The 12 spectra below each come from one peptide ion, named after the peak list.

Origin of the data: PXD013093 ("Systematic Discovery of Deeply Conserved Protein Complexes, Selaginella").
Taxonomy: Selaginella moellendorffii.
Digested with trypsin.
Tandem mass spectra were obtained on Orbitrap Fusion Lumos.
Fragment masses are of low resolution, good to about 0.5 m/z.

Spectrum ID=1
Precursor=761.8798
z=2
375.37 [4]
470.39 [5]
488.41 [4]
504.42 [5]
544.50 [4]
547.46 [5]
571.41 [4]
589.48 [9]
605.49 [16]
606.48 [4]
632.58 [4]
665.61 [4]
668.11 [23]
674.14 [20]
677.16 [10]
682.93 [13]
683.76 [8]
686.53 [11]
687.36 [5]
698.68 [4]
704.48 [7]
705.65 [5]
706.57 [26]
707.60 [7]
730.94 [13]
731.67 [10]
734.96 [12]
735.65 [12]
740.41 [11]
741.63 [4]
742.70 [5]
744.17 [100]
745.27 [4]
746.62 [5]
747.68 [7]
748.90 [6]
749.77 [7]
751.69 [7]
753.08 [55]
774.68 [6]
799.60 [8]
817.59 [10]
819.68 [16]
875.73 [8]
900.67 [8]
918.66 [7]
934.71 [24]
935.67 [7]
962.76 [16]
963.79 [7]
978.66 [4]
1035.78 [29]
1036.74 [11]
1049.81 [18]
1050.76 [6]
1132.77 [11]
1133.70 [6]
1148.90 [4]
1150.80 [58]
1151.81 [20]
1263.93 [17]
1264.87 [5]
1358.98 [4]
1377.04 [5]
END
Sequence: GTTLDTDLTTEDLK
Probability: 99%
Not ruled out: none in contention
Modifications: none
Explained intensity: 56%
Order taken from the database: G1-T2, D12-K14
Ions assigned:
375.37,y3
504.42,y4
605.49,y5
706.57,y6
819.68,y7
934.71,y8
1035.78,y9
1150.80,y10
1263.93,y11
632.58,y11^2
682.93,y12^2
488.41,b5
589.48,b6
704.48,b7
817.59,b8
918.66,b9
1132.77,y10-H2O
674.14,y12-H2O^2
470.39,b5-H2O
571.41,b6-H2O
686.53,b7-H2O
799.60,b8-H2O
900.67,b9-H2O
1358.98,b13-H2O
753.08,precursor-H2O^2
606.48,y5+i
687.36,b7-H2O+i
707.60,y6+i
935.67,y8+i
1036.74,y9+i
1151.81,y10+i
1264.87,y11+i

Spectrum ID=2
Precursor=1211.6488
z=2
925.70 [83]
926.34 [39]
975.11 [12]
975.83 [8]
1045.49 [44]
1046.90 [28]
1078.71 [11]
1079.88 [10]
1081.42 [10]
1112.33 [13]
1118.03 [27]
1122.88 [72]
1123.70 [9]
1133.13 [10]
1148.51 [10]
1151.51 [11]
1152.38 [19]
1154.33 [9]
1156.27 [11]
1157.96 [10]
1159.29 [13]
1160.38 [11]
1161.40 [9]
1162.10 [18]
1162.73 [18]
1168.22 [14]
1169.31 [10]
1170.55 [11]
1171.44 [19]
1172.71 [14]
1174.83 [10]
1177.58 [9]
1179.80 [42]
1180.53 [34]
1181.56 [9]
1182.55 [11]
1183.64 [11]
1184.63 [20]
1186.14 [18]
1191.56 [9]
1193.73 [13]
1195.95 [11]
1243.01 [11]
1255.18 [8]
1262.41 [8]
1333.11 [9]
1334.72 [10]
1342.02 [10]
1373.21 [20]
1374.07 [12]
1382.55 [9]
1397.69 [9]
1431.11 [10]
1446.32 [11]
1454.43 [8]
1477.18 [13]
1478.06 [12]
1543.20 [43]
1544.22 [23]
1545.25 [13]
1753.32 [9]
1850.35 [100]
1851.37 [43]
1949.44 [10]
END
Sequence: NM(+15.99)LVVPPGSGIVHQVNLEYLAR
Probability: 90%
Not ruled out: none in contention
Modifications: oxidation on M2
Explained intensity: 23%
Order taken from the database: N1-M2, L3-V4, P7-I11, H13-R22
Ions assigned:
1243.01,y10
1342.02,y11
1753.32,y16
1850.35,y17
925.70,y17^2
1949.44,y18
1081.42,y20^2
1851.37,y17+i

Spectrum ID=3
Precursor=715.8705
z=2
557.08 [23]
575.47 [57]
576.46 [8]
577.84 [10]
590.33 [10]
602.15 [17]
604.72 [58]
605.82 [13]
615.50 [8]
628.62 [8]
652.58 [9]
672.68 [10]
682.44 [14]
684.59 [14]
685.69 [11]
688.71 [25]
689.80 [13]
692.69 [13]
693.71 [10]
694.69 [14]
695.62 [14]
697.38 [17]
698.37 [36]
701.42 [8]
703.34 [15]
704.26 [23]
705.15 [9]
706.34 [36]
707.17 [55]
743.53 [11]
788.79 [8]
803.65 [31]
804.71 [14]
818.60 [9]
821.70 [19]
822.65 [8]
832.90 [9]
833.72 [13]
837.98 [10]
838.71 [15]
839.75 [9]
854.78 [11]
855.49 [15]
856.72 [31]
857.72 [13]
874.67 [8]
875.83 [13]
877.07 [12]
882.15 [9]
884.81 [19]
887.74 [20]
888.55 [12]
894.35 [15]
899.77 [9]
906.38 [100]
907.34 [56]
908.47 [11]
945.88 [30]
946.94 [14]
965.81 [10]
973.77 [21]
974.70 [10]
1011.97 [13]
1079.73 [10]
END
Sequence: LDTQGLDLPGVM(+15.99)R
Probability: 90%
Not ruled out: none in contention
Modifications: oxidation on M12
Explained intensity: 27%
Order taken from the database: L1-D2, T3-Q4, G5-L6, P9-R13
Ions assigned:
575.47,y5
688.71,y6
803.65,y7
973.77,y9
602.15,y11^2
628.62,b6
743.53,b7
856.72,b8
707.17,precursor-H2O^2
576.46,y5+i
689.80,y6+i
804.71,y7+i
857.72,b8+i
974.70,y9+i

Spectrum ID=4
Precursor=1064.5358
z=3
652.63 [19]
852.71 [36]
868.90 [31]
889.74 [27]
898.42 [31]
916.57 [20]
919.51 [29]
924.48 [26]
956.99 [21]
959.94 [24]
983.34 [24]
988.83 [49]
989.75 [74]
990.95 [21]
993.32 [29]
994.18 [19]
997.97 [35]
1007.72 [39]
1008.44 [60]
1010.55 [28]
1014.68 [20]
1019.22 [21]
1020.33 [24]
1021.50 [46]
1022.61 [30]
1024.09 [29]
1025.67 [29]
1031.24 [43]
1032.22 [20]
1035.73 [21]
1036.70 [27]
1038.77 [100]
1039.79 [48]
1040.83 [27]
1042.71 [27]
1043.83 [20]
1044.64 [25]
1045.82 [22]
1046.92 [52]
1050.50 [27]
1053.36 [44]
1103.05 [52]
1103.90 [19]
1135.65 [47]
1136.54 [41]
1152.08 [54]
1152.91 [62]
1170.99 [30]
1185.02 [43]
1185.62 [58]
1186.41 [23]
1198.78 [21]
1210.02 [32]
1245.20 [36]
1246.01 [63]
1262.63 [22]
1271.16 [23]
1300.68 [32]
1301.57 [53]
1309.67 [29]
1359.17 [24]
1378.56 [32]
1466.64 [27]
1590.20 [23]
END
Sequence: GLGPLHQADVPLYLQADDHLWAEYSVQR
Probability: 90%
Not ruled out: none in contention
Modifications: none
Explained intensity: 24%
Order taken from the database: G1-Q7, P11-L12, Y13-Q15, A16-H19, A22-E23, Y24-R28
Ions assigned:
652.63,y5
852.71,y7
1038.77,y8
1590.20,y13
1210.02,y20^2
1245.20,y21^2
889.74,b9
988.83,b10
1198.78,b12
1021.50,b19^2
1170.99,b21^2
1152.08,y19^2 or y9
1039.79,y8+i

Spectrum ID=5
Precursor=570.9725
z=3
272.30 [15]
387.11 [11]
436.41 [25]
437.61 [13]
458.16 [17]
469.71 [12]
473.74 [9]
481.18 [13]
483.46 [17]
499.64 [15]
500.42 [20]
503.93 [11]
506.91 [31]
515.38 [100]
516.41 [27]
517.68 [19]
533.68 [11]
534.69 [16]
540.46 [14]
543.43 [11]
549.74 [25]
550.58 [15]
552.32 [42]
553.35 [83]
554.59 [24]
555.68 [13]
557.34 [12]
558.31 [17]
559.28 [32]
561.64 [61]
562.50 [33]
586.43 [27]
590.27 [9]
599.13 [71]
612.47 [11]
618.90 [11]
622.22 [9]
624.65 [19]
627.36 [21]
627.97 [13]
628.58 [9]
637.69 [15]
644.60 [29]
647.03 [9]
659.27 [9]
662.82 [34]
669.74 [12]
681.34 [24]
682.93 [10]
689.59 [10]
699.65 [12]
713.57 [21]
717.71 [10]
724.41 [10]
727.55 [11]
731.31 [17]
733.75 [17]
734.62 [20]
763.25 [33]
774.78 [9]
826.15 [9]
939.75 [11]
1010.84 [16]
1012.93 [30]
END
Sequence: SVADAVAVLDAIAGADPR
Probability: 99%
Not ruled out: none in contention
Modifications: none
Explained intensity: 34%
Order taken from the database: S1-V2, D4-V6, L9-A11, P17-R18
Ions assigned:
272.30,y2
458.16,y4
515.38,y5
586.43,y6
699.65,y7
549.74,y11^2
727.55,y15^2
763.25,y16^2
543.43,b6
713.57,b8
506.91,b11^2
599.13,b13^2
627.36,b14^2
662.82,b15^2
516.41,y5+i

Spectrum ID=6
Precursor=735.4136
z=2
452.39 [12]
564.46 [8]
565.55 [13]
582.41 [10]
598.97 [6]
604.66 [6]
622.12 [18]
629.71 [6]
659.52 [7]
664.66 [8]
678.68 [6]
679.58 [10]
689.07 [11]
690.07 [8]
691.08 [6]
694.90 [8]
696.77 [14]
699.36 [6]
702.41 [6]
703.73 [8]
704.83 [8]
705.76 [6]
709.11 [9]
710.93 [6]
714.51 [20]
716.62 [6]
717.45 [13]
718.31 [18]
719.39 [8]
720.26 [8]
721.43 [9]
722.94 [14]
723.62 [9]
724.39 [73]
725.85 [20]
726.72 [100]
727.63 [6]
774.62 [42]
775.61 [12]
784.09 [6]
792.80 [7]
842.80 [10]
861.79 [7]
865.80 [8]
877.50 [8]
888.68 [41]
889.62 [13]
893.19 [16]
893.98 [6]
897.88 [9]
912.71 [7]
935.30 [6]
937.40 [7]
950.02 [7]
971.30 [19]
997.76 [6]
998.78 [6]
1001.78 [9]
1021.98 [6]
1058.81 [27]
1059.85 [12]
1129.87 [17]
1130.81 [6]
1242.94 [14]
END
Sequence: QVLAGLNPLM(+15.99)IER
Probability: 99%
Not ruled out: none in contention
Modifications: oxidation on M10
Explained intensity: 44%
Order taken from the database: Q1-V2, P8-L9, M10-R13
Ions assigned:
564.46,y4
774.62,y6
888.68,y7
1001.78,y8
1058.81,y9
1129.87,y10
1242.94,y11
622.12,y11^2
659.52,y5-H2O
452.39,b5-NH3
678.68,b7-H2O
679.58,b7-NH3
565.55,b6-NH3 or y10^2
726.72,precursor-H2O^2
775.61,y6+i
889.62,y7+i
1059.85,y9+i
1130.81,y10+i

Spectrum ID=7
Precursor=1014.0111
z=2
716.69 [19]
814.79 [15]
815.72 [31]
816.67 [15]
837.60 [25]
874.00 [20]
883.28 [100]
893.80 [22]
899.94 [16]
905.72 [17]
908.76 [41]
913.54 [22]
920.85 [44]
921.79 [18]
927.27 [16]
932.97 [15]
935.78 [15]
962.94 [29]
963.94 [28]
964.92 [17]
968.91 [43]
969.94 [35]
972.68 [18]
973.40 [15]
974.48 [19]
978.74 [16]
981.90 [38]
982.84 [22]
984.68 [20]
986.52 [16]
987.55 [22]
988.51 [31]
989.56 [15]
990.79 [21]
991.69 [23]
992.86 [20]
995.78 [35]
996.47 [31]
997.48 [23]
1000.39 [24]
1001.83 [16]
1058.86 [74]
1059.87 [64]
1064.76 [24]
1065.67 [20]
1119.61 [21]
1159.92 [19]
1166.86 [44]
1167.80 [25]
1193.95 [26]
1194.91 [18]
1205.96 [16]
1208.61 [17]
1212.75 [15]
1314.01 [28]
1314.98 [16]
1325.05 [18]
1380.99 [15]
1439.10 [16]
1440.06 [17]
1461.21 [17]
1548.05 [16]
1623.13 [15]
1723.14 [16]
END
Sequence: YVPETLMTALADLEAAYR
Probability: 90%
Not ruled out: none in contention
Modifications: none
Explained intensity: 17%
Order taken from the database: P3-L6, A9-L10, D12-E14, A15-R18
Ions assigned:
837.60,y7
908.76,y8
1193.95,y11
1325.05,y12
883.28,y16^2
932.97,y17^2
935.78,b8
1548.05,b14
1194.91,y11+i

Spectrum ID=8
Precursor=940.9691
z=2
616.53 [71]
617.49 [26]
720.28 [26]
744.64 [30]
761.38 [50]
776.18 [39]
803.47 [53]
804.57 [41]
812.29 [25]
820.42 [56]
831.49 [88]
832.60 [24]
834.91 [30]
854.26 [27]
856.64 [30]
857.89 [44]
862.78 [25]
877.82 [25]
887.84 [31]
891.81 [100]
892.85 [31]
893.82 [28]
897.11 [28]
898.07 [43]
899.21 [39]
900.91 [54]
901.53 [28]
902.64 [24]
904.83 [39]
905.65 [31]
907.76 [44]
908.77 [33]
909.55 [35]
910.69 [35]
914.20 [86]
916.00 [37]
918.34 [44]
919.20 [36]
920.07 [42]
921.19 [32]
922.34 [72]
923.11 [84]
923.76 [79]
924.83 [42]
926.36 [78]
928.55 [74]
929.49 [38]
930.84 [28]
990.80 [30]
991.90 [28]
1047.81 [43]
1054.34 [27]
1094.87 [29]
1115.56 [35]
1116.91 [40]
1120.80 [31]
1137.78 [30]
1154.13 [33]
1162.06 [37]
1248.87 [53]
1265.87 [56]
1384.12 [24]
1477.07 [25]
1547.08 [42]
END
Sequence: IQYLDSNGVM(+15.99)QPAIGMK
Probability: 99%
Not ruled out: none in contention
Modifications: oxidation on M10
Explained intensity: 22%
Order taken from the database: I1-Y3, L4-D5, P12-I14, G15-K17
Ions assigned:
616.53,y6
744.64,y7
891.81,y8
990.80,y9
1047.81,y10
1162.06,y11
1248.87,y12
1477.07,y14
1137.78,b10
1265.87,b11
1547.08,b14
617.49,y6+i
892.85,y8+i

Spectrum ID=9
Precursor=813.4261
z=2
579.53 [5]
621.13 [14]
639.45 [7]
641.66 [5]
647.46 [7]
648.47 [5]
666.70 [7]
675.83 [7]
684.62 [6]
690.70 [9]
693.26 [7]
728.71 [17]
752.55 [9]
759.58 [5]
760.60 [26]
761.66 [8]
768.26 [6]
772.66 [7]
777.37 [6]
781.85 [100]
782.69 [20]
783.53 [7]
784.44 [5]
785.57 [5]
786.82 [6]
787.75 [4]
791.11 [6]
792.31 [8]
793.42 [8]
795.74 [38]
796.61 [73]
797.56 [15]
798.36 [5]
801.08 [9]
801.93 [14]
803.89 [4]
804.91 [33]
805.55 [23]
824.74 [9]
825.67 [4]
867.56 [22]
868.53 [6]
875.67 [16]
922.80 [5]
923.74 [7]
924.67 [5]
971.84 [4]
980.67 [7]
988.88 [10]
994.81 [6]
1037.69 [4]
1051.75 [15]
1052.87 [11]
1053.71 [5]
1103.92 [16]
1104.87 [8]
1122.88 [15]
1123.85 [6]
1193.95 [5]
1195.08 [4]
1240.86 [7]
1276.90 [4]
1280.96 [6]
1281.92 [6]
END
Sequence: M(+15.99)VVSAAGAVNHDALVR
Probability: 90%
Not ruled out: none in contention
Modifications: oxidation on M1
Explained intensity: 19%
Order taken from the database: M1-V2, N10-R16
Ions assigned:
824.74,y7
923.74,y8
994.81,y9
1051.75,y10
1122.88,y11
1193.95,y12
1280.96,y13
690.70,y14^2
804.91,precursor-H2O^2
825.67,y7+i
924.67,y8+i
1052.87,y10+i
1123.85,y11+i
1195.08,y12+i
1281.92,y13+i

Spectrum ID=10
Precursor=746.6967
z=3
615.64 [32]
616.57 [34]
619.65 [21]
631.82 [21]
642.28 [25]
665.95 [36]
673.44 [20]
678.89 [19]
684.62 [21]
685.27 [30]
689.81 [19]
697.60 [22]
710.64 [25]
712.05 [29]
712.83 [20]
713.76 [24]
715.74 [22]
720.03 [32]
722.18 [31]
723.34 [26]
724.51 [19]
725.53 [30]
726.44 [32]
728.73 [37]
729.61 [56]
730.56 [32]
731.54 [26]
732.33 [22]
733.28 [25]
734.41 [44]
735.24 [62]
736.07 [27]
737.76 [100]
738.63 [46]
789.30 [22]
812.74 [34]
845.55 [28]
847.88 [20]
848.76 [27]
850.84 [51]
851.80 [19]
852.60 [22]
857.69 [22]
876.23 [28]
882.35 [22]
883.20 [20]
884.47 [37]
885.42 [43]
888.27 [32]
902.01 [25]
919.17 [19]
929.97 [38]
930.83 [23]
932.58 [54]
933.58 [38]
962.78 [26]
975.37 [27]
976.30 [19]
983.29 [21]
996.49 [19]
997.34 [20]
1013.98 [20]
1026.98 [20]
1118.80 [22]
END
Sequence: SVGHYAFGSITWSDGVHYVR
Probability: 99%
Not ruled out: none in contention
Modifications: none
Explained intensity: 16%
Order taken from the database: S1-G3, H4-A6, F7-G8, S9-T11, D14-G15, V16-Y18, V19-R20
Ions assigned:
673.44,y5
845.55,y7
932.58,y8
1118.80,y9
710.64,y12^2
812.74,y14^2
665.95,y17^3
697.60,b13^2
983.29,b18^2
933.58,y8+i

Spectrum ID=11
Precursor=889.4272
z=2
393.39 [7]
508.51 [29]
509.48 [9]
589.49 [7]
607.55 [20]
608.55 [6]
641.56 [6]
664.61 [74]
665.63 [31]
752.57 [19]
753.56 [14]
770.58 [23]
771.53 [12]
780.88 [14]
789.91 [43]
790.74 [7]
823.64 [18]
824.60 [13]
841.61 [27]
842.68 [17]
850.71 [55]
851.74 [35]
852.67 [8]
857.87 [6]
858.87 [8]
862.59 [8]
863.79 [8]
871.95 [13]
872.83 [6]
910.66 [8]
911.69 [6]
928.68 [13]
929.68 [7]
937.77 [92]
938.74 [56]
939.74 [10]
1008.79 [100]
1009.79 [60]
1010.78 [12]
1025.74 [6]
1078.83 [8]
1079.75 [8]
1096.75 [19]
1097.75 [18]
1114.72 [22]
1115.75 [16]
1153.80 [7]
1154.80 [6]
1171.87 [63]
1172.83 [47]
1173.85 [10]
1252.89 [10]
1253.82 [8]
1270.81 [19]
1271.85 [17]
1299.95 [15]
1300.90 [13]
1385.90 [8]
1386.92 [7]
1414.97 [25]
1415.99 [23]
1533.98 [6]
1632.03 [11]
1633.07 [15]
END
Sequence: SLYDQYASWGVDFVK
Probability: 99%
Not ruled out: none in contention
Modifications: none
Explained intensity: 79%
Order taken from the database: S1-Y3, G10-V11, F13-V14
Ions assigned:
393.39,y3
508.51,y4
664.61,y6
850.71,y7
937.77,y8
1008.79,y9
1171.87,y10
1299.95,y11
1414.97,y12
770.58,b6
841.61,b7
928.68,b8
1114.72,b9
1270.81,b11
1385.90,b12
1632.03,b14
641.56,y11-H2O^2
589.49,b5-H2O
752.57,b6-H2O
823.64,b7-H2O
910.66,b8-H2O
1096.75,b9-H2O
1252.89,b11-H2O
607.55,b5 or y5
509.48,y4+i
665.63,y6+i
771.53,b6+i
842.68,b7+i
851.74,y7+i
929.68,b8+i
938.74,y8+i
1009.79,y9+i
1115.75,b9+i
1172.83,y10+i
1271.85,b11+i
1300.90,y11+i
1386.92,b12+i
1415.99,y12+i

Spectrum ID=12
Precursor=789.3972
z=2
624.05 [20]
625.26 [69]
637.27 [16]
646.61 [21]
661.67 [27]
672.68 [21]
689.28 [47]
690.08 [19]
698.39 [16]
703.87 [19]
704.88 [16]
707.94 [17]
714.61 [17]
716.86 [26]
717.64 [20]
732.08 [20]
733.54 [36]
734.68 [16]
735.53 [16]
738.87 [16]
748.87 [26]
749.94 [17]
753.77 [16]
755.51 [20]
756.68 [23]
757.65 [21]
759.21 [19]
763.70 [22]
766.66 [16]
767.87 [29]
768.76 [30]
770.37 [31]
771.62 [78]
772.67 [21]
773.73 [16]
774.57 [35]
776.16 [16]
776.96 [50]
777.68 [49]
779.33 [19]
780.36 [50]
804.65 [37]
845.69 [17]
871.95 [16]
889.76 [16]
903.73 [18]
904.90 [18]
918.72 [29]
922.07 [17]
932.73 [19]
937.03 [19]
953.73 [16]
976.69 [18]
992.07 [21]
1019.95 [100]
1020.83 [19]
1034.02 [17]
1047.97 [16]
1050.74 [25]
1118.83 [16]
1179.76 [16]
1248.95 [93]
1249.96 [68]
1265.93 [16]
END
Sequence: ATLLEM(+15.99)VASNELDR
Probability: 90%
Not ruled out: none in contention
Modifications: oxidation on M6
Explained intensity: 17%
Order taken from the database: A1-L4, N10-R14
Ions assigned:
646.61,y5
733.54,y6
804.65,y7
903.73,y8
1050.74,y9
1179.76,y10
774.57,b7
845.69,b8
932.73,b9
780.36,precursor-H2O^2
734.68,y6+i